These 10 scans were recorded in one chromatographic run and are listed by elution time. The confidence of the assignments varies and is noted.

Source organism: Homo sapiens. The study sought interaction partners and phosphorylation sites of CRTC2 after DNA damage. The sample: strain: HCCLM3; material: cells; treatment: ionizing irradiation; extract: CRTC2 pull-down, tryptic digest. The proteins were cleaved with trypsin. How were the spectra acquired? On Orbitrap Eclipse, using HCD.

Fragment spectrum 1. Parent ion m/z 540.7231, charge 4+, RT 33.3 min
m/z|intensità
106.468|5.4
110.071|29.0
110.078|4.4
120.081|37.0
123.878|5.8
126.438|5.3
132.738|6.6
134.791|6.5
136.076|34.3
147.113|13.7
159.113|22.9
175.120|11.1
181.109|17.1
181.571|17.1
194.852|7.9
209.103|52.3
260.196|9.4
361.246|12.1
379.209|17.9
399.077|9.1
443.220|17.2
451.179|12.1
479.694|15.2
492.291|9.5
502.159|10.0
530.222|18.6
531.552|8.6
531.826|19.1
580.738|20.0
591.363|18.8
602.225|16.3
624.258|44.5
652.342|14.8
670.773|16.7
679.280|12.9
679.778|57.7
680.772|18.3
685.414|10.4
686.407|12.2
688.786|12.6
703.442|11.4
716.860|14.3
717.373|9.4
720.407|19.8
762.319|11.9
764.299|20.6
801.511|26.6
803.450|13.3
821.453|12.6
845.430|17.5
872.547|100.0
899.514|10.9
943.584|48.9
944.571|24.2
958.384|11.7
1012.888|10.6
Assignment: YGDGGSTFQSTTGHC(+119.00)VHMR (weak)
Assignments: y1 at 175.12 | y3 at 443.22 | y5 at 764.30 | y6++ at 451.18 | y7 at 958.38 | y7++ at 479.69 | y8++ at 530.22 | y9++ at 580.74 | y10++ at 624.26 | y11-H2O++ at 679.28 | y11-NH3++ at 679.78 | imm. H at 110.07 | imm. F at 120.08 | imm. Y at 136.08

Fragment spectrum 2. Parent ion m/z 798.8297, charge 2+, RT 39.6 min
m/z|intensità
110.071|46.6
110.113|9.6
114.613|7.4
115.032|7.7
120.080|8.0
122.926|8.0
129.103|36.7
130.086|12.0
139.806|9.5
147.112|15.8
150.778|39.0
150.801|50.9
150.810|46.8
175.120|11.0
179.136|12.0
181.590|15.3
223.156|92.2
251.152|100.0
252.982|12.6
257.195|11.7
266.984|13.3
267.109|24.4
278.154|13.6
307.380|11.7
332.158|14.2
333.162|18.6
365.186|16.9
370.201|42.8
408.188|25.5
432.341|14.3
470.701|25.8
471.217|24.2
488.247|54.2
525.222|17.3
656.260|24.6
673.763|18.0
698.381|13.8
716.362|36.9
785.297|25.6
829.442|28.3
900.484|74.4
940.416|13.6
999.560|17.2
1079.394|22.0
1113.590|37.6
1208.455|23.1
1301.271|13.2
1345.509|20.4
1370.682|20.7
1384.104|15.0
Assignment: HLHEYMEMC(+57.02)SMK isolated at M+1 (very strong)
Molecular formula: C66H102N18O20S4 | Intensity explained: 45%
Assignments: y1 at 147.11 | y2 at 278.15 | y3 at 365.19 | y4 at 525.22 | y5 at 656.26 | y6 at 785.30 | y8 at 1079.39 | y9 at 1208.46 | y10 at 1345.51 | b2 at 251.15 | b7 at 940.42 | b7++ at 470.70 | y1-H2O at 129.10 | y1-NH3 at 130.09 | b3-H2O at 370.20 | a2 at 223.16 | int(HE) at 267.11 | imm. H at 110.07

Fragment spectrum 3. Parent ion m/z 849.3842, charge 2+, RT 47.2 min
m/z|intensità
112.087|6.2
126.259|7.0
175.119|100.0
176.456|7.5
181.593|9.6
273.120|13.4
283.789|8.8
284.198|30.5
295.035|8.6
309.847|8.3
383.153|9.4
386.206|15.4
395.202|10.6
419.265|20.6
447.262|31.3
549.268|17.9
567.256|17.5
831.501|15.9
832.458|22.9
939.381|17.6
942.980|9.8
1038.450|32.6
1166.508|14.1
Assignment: ETSTLQVEQN(+0.98)GDYGR (strong)
Molecular formula: C69H108N20O30 | Mass error: -0.1 ppm | Intensity explained: 46% | Taxon: Homo sapiens
Assignments: y1 at 175.12 | y3 at 395.20 | y5 at 567.26 | y8 at 939.38 | y9 at 1038.45 | y10 at 1166.51 | imm. R-NH3 at 112.09

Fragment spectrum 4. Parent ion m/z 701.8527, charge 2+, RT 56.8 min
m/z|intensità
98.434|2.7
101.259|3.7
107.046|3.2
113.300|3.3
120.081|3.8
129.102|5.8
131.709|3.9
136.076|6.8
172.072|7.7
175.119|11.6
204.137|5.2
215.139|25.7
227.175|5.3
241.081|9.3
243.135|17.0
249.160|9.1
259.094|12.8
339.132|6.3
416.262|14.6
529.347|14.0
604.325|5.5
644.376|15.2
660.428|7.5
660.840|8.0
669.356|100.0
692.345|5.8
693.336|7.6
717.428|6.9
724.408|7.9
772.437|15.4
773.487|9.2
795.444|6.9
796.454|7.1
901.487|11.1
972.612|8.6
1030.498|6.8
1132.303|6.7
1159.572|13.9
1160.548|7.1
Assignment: LEEEEQDILQR isolated at M+1 (very strong)
Molecular formula: C58H96N16O24 | Intensity explained: 34% | Taxon: Homo sapiens
Assignments: y1 at 175.12 | y3 at 416.26 | y4 at 529.35 | y5 at 644.38 | y6 at 772.44 | y7 at 901.49 | y9 at 1159.57 | b2 at 243.14 | a2 at 215.14 | precursor-H2O++ at 692.35

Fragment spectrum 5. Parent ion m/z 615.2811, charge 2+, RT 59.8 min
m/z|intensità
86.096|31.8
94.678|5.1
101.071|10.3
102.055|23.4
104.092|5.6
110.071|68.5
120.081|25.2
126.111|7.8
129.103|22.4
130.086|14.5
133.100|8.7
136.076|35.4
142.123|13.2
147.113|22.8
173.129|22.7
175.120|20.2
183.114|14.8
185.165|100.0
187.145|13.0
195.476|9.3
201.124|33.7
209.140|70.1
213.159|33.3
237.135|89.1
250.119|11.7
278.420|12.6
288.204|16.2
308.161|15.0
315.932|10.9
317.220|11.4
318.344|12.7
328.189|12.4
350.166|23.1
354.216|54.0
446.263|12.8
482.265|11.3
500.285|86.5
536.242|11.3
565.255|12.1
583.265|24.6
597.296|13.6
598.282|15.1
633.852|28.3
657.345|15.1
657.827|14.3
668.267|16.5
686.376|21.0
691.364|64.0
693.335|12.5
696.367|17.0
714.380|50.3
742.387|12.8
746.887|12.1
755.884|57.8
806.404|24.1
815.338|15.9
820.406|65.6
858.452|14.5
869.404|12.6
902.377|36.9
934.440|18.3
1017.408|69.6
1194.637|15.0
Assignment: VLDSFC(+119.00)EGLK (strong)
Molecular formula: C52H84N12O18S2 | Mass error: +0.7 ppm | Intensity explained: 27% | Taxon: Bos taurus
Assignments: y1 at 147.11 | y3 at 317.22 | y4 at 446.26 | y5 at 668.27 | y6 at 815.34 | y7 at 902.38 | y8 at 1017.41 | b2 at 213.16 | b3 at 328.19 | y1-H2O at 129.10 | y1-NH3 at 130.09 | a2 at 185.17 | imm. L/I at 86.10 | imm. E at 102.06 | imm. F at 120.08

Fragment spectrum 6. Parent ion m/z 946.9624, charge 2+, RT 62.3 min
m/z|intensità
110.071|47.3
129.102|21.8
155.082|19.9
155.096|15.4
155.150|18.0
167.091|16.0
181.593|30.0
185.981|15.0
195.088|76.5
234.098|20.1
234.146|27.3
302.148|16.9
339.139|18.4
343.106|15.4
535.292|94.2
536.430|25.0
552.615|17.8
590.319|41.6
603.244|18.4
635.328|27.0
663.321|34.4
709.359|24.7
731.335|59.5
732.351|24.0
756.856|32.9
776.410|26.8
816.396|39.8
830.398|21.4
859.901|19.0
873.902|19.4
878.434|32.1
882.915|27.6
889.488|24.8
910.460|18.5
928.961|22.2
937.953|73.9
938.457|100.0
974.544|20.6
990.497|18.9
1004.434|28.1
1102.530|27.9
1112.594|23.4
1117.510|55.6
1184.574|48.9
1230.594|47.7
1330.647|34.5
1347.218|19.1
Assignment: HGSGPNIILTGDSSPGFSK plus a sodium ion in place of a proton (+21.982 Da), site not determined (strong)
Taxon: Homo sapiens
Assignments: y2 at 234.15 | y5 at 535.29 | y7 at 709.36 | y10 at 1004.43 | y11 at 1117.51 | y12 at 1230.59 | y18++ at 878.43 | b2 at 195.09 | b4 at 339.14 | b7 at 663.32 | b8 at 776.41 | b9 at 889.49 | b12 at 1184.57 | b16++ at 756.86 | b17++ at 830.40 | b18++ at 873.90 | y1-H2O at 129.10 | a2 at 167.09 | a7 at 635.33 | precursor-H2O++ at 937.95 | precursor-NH3++ at 938.46 | int(GP) at 155.08 | int(PGF) at 302.15 | imm. H at 110.07

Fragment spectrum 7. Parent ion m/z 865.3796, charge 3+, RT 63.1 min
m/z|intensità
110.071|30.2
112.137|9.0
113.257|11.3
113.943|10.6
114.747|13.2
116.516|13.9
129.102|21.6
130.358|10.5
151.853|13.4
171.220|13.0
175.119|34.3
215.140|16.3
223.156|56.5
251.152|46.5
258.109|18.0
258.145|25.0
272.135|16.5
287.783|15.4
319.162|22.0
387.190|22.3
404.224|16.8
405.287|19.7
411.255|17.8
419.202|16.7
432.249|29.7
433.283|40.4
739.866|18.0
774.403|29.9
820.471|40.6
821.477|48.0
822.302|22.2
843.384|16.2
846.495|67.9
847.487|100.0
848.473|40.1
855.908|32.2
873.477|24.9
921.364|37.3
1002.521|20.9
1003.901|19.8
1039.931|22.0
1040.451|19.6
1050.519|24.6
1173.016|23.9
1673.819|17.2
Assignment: HIDC(+119.00)AYVYQNEHEVGEAIQEK (very weak)
Assignments: y7 at 774.40 | y8 at 873.48 | y9 at 1002.52 | b2 at 251.15 | b6 at 822.30 | b7 at 921.36 | b16++ at 1003.90 | y1-H2O at 129.10 | y2-H2O at 258.15 | y3-NH3 at 387.19 | a2 at 223.16 | int(GEA) at 258.11 | imm. H at 110.07

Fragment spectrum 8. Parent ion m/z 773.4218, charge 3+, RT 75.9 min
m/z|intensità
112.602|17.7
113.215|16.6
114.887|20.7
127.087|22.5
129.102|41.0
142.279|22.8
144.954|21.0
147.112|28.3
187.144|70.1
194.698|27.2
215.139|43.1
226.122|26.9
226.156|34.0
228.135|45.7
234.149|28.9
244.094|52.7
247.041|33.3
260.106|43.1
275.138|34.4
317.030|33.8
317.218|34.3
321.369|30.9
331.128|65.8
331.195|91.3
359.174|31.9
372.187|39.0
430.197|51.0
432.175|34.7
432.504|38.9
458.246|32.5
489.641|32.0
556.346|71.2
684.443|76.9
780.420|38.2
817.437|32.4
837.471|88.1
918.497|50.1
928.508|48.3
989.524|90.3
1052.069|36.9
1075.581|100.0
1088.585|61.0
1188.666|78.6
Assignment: ITSDQVINSGLIFEDKPKPSK isolated at M+2 (strong); or ITSDQVIN(+0.98)SGLIFEDKPKPSK isolated at M+1 (very weak)
A deamidated peptide is hard to tell from a heavier isotope of the unmodified one.
Molecular formula: C103H170N26O34 | Intensity explained: 41% | Taxon: Homo sapiens
Assignments, assuming the first: y1 at 147.11 | y2 at 234.15 | y3 at 331.20 | y5 at 556.35 | y6 at 684.44 | y8 at 928.51 | y9 at 1075.58 | y10 at 1188.67 | y14++ at 780.42 | b2 at 215.14 | y1-H2O at 129.10 | a2 at 187.14 | int(INSG) at 372.19 | int(TSDQ) at 432.18

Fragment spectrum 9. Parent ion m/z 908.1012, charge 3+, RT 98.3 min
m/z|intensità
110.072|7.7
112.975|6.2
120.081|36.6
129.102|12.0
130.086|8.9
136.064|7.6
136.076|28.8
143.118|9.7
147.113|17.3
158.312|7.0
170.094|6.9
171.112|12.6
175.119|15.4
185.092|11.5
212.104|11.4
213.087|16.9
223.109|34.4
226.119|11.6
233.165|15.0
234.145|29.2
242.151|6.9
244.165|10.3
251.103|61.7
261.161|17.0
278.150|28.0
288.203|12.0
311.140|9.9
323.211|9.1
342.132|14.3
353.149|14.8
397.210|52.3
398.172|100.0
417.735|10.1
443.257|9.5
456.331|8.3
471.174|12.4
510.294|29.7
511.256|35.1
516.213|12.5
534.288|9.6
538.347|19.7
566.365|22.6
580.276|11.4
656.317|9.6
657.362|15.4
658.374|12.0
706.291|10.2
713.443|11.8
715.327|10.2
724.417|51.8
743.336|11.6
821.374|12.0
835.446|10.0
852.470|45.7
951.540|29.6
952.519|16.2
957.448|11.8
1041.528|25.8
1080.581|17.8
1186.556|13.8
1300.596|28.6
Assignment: GFSGWAHLTEVDPDEEVQGEIHLR isolated at M+1 (strong)
Molecular formula: C120H177N33O40 | Intensity explained: 30%
Assignments: y1 at 175.12 | y2 at 288.20 | y4 at 538.35 | y6 at 724.42 | y7 at 852.47 | y8 at 951.54 | y9 at 1080.58 | b7 at 743.34 | b12 at 1300.60 | y4-NH3++ at 261.16 | y7-NH3 at 835.45 | y7-H2O++ at 417.74 | a7 at 715.33 | int(PDE) at 342.13 | int(PDEE) at 471.17 | imm. H at 110.07 | imm. F at 120.08

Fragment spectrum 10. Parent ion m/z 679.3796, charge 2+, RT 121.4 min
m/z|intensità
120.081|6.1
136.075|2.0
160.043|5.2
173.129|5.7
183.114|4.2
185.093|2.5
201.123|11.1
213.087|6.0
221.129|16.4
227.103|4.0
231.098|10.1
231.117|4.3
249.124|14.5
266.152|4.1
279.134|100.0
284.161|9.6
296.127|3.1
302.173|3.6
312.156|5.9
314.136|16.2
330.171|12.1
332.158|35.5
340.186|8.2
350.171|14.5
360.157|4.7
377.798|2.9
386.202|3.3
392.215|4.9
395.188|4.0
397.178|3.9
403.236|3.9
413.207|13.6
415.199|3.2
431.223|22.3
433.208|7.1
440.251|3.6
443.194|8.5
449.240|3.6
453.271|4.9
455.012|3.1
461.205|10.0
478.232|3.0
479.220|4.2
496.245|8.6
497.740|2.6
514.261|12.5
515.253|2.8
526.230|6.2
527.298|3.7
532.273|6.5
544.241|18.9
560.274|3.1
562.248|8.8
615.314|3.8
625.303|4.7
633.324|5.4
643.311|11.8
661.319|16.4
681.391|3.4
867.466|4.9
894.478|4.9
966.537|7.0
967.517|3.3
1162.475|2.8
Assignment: LTGPALQWVIPY (moderate)
Assignments: y2 at 279.13 | y3 at 392.22 | b5 at 440.25 | b7 at 681.39 | b8 at 867.47 | b9 at 966.54 | int(LQWV) at 527.30 | imm. Y at 136.08